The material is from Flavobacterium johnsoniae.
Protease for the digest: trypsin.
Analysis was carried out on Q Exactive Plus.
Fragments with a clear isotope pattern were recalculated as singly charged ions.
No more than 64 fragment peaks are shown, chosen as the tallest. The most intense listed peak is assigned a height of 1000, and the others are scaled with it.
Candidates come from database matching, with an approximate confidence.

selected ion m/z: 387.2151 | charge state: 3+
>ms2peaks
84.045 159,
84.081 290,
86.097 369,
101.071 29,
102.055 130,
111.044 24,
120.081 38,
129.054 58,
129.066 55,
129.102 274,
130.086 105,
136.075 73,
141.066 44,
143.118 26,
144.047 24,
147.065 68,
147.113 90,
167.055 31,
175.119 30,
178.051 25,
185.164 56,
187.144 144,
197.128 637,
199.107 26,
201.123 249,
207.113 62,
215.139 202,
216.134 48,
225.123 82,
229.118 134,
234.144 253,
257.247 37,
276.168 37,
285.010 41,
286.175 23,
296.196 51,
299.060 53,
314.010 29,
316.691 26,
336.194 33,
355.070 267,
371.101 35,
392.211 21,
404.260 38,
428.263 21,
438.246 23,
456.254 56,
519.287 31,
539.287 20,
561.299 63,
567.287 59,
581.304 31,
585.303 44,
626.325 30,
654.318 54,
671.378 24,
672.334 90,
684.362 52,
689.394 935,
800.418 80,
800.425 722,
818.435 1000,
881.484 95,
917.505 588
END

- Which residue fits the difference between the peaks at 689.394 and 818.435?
  For a gap of 129.041, the match is glutamate (E), with residue mass 129.043.

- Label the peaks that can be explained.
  {"147.113": "y1 +K", "234.144": "y2 +S", "519.287": "y4 +RE", "316.691": "y5 2+ +L", "689.394": "y6 +G", "818.435": "y7 +E", "917.505": "y8 +V", "129.102": "y1-H2O", "130.086": "y1-NH3", "216.134": "y2-H2O", "671.378": "y6-H2O", "336.194": "y6-H2O 2+", "800.425": "y7-H2O", "225.123": "b2-H2O", "102.055": "a1", "215.139": "a2", "201.123": "int(VE-CO)", "229.118": "int(VE)", "456.254": "int(EGLR)", "84.045": "E-H2O immonium", "84.081": "K-NH3 immonium", "86.097": "L/I immonium"}

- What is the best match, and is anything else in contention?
    ELVEGLRESK: 99%

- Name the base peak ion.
  Peak m/z 818.435 -> y7: the last 7 residues (EGLRESK), charge 1+.

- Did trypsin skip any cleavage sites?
  1, located after R7.

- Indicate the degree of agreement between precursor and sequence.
  theoretical_mz=387.2154; error=-0.8 ppm.